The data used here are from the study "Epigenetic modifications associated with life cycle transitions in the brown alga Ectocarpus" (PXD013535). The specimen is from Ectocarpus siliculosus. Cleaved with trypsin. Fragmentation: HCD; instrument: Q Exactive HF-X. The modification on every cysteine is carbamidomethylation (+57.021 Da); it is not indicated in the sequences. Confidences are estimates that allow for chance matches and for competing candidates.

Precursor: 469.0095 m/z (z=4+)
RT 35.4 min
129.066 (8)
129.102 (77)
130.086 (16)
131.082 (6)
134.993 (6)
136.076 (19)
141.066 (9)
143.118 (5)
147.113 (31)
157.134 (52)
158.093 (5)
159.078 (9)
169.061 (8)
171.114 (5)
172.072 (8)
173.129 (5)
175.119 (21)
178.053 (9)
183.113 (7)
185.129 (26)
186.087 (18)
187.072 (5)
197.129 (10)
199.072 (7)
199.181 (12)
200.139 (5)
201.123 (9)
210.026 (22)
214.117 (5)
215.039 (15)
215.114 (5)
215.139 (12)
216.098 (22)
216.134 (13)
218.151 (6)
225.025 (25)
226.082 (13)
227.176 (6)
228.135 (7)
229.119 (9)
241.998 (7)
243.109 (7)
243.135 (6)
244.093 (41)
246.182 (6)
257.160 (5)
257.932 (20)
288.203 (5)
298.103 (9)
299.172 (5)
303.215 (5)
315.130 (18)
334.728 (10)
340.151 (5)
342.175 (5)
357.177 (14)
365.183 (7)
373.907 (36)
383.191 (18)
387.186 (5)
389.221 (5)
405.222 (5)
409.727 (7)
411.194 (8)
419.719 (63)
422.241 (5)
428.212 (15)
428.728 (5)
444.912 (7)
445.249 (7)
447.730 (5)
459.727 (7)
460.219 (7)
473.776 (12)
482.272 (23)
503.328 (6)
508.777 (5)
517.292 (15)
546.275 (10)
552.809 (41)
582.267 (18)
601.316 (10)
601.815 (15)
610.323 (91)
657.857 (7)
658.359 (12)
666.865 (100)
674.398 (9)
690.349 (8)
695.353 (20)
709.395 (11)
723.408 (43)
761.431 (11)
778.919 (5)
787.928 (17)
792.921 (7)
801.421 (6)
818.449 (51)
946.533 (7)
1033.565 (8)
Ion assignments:
666.865	y13(2+)
610.323	y12(2+)
129.102	y1-H2O
157.134	a2
818.449	y8
723.408	y14(2+)
552.809	y11(2+)
244.093	int. NE
147.113	y1
185.129	b2
216.098	int. NE-CO
186.087	int. AN
315.130	int. ANE
787.928	y15(2+)
130.086	y1-NH3
517.292	y10(2+)
601.815	y12-NH3(2+)
428.212	b4
357.177	int. NEI
226.082	int. NE-H2O
216.134	int. SK
199.181	int. II-CO
473.776	y9(2+)
658.359	y13-NH3(2+)
215.139	int. EI-CO
761.431	y7
601.316	y12-H2O(2+)
201.123	int. SI
674.398	y6
159.078	int. AS
229.119	int. ID
141.066	int. AS-H2O
172.072	int. GN
1033.565	y10
657.857	y13-H2O(2+)
445.249	y13(3+) iso1
183.113	int. SI-H2O
444.912	y13(3+)
946.533	y9
409.727	y8(2+)
227.176	int. II
243.135	int. EI
503.328	y4
801.421	y8-NH3
131.082	int. AS-CO
173.129	int. SI-CO
200.139	y3-NH3(2+)
299.172	b3
387.186	int. IDAS
303.215	y2
187.072	int. DA
508.777	y10-NH3(2+)
158.093	int. AN-CO
778.919	y15-H2O(2+)
Interpretation: LANEIIDASKGSGNSIRK
Assignment confidence: firm, 99%
Other possibilities: none in contention
Modified residues: none
Chemical formula: C78H137N25O28
Precursor mass error: +1.3 ppm
Explained intensity: 65%
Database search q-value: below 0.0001
Protein: Ribosomal protein S7 (rps7, D1J726)
Species: Ectocarpus siliculosus